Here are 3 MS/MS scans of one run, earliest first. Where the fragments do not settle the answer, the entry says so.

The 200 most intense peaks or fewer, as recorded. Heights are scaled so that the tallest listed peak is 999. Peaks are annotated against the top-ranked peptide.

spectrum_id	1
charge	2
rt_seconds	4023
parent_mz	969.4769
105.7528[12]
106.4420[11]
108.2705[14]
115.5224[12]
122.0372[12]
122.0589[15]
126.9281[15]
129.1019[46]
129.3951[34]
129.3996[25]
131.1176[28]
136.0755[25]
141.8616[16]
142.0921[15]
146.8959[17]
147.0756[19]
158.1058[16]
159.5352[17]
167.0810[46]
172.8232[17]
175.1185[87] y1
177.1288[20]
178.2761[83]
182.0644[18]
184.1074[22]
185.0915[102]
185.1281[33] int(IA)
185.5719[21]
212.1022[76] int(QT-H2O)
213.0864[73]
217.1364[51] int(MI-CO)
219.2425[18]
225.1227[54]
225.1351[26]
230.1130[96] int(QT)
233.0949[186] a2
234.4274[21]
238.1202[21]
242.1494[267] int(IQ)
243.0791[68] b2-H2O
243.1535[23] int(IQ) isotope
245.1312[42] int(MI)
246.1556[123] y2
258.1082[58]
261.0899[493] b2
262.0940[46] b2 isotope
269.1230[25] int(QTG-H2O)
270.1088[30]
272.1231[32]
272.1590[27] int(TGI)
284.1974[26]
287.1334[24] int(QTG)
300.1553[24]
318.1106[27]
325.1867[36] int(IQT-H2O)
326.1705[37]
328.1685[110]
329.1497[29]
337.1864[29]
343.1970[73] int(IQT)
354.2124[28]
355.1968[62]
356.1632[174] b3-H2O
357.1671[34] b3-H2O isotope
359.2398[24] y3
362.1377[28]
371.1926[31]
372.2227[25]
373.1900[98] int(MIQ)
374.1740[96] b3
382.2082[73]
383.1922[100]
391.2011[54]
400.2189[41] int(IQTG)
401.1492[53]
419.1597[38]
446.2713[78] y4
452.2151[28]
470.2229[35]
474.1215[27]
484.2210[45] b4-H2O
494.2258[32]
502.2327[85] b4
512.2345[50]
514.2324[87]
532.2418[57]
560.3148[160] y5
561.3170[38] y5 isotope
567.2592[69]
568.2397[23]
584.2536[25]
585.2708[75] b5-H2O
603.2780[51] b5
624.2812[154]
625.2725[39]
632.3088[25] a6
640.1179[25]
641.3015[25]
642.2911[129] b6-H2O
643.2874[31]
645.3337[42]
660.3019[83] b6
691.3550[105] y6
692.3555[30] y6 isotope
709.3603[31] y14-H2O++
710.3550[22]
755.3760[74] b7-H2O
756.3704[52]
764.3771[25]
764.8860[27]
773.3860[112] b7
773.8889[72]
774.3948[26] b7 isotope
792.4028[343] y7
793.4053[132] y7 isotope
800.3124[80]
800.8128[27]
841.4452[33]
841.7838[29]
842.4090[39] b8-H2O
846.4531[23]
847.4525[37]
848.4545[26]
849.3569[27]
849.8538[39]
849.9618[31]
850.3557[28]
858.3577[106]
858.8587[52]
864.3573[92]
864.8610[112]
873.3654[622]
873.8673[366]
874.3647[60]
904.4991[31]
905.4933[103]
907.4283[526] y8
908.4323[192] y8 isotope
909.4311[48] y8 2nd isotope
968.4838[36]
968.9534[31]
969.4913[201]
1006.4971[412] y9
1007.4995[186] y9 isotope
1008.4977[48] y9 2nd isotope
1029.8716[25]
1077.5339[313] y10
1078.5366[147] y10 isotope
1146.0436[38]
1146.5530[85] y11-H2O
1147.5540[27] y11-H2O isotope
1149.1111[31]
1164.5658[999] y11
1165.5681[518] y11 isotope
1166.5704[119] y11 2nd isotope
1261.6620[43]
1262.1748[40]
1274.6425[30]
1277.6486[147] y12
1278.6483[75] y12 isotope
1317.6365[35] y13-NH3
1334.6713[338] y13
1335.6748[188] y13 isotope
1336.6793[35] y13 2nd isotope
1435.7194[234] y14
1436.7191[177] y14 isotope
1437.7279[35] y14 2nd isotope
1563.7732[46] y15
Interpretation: EMIQTGISAVDTMNSIAR picked at isotope +1
How sure: 99%
Bond coverage: 16 of 17; Precursor neutral mass: 1936.939 Da (M+1 peak)

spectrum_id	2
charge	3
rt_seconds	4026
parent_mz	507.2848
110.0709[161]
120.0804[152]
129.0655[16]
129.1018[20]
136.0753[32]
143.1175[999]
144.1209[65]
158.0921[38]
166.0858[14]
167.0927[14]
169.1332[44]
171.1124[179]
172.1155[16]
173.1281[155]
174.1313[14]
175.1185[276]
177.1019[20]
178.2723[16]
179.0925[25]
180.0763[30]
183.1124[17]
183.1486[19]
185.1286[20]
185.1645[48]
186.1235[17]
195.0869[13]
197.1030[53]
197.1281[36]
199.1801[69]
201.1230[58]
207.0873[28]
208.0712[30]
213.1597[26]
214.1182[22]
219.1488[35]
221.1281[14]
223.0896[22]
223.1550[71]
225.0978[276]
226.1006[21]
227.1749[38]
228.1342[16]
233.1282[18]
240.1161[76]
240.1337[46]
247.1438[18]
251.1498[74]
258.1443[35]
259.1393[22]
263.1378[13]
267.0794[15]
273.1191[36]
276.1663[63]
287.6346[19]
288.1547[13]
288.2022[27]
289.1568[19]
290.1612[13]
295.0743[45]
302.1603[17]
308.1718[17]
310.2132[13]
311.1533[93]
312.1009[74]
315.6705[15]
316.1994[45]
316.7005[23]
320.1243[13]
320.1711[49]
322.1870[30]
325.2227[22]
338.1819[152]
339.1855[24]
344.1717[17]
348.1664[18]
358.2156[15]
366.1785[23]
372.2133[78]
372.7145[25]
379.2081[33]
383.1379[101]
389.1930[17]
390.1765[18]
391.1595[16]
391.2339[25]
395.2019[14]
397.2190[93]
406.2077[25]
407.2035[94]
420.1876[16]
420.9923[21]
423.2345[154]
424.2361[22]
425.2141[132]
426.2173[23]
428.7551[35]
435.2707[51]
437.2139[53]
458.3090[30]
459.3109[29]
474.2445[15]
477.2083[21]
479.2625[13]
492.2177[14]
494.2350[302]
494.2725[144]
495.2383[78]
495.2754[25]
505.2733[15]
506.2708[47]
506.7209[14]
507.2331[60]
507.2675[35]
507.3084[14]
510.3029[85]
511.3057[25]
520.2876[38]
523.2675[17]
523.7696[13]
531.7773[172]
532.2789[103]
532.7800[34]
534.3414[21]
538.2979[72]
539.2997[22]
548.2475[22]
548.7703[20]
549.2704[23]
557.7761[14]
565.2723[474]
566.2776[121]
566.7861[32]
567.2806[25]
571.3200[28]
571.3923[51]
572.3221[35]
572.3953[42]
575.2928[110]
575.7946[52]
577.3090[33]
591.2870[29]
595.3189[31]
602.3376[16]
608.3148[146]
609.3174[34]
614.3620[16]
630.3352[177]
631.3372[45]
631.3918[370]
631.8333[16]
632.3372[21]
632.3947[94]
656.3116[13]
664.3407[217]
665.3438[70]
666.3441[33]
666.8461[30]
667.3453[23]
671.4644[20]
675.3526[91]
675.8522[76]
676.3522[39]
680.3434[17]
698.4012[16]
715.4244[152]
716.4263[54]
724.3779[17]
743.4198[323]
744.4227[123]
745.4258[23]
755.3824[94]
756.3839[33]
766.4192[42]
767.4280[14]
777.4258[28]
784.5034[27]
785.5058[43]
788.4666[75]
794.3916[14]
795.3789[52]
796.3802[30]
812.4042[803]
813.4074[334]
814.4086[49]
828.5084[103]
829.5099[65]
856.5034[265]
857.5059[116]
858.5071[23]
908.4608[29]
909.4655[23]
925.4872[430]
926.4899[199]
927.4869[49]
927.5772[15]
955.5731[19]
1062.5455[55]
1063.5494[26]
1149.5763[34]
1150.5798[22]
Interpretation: unknown
Precursor neutral mass: 1518.833 Da

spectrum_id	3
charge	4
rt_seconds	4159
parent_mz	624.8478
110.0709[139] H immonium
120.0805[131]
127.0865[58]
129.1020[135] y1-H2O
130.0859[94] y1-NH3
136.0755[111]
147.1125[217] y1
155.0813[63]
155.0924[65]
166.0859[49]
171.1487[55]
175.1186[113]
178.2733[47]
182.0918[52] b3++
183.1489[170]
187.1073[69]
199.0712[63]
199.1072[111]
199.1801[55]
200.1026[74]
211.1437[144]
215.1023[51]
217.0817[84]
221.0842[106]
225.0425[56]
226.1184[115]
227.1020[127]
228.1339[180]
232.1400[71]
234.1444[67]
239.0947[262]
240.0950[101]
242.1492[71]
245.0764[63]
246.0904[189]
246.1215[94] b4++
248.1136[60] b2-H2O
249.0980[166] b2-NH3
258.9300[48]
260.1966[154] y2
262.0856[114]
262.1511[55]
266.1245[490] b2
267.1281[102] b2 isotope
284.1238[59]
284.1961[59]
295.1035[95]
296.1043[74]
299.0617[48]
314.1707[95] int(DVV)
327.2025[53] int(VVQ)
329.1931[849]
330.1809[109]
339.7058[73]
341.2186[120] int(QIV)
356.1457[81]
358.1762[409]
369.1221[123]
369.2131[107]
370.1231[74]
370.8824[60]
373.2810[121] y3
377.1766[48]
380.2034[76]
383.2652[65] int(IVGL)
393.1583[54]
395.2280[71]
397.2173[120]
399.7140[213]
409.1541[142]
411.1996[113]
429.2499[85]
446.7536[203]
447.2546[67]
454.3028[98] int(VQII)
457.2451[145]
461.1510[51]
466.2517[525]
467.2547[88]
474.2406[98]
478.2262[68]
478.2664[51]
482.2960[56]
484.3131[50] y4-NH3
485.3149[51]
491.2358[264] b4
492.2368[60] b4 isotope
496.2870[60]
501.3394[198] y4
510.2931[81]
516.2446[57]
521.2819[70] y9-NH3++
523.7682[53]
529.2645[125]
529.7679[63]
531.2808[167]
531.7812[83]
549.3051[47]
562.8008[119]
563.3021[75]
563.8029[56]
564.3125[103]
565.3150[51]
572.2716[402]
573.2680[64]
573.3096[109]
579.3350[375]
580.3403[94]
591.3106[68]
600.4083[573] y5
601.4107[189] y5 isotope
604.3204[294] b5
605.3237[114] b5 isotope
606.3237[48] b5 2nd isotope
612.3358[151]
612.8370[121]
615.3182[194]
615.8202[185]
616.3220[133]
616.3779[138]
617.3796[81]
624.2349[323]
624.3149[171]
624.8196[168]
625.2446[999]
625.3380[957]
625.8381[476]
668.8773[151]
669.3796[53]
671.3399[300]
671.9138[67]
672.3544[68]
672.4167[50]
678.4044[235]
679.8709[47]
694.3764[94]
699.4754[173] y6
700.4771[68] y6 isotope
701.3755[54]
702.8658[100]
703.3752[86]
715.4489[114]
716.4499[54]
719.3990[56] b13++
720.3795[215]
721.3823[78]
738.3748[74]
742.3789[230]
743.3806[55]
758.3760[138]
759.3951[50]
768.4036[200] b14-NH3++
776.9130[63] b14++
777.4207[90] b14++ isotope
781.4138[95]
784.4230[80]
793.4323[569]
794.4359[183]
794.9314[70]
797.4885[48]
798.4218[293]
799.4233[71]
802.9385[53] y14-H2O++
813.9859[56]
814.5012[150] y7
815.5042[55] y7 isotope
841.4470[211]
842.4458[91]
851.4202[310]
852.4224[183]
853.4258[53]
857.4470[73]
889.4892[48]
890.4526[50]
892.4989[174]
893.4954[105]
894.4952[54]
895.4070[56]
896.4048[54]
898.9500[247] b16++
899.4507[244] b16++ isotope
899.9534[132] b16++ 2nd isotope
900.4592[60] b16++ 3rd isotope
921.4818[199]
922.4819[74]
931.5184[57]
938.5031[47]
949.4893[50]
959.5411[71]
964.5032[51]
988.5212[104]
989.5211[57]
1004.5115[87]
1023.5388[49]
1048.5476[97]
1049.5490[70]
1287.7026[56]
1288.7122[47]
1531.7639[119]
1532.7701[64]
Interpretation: HQPQIVGLSHVLQDEDVVQIIK picked at isotope +1
How sure: 99%
Bond coverage: 13 of 21; Precursor neutral mass: 2495.362 Da (M+1 peak)

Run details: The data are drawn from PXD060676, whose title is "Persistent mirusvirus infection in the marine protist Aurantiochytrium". The study asks whether two mirusvirus-like genomic elements in the marine protist Aurantiochytrium limacinum, an episome (AurliV-1) and a chromosomal integrant (AurliV-2), are expressed and produce virions. Proteomes of cells grown in standard medium and under starvation were compared by label-free DDA and DIA LC-MS/MS to detect and quantify viral proteins. Cell pellets lysed in NP-40/deoxycholate buffer, benzonase-treated, SDS/DTT denatured, alkylated, bead-based (SP3-like) cleanup, trypsin/Lys-C digestion, SPE desalting; nanoLC C18 on Orbitrap Fusion Lumos, DDA or DIA with three gas-phase m/z range injections. Sample conditions: organism: Aurantiochytrium limacinum; strain: ATCC MYA-1381. Proteolysis: trypsin. Precursors were fragmented using HCD; instrument: Orbitrap Fusion Lumos.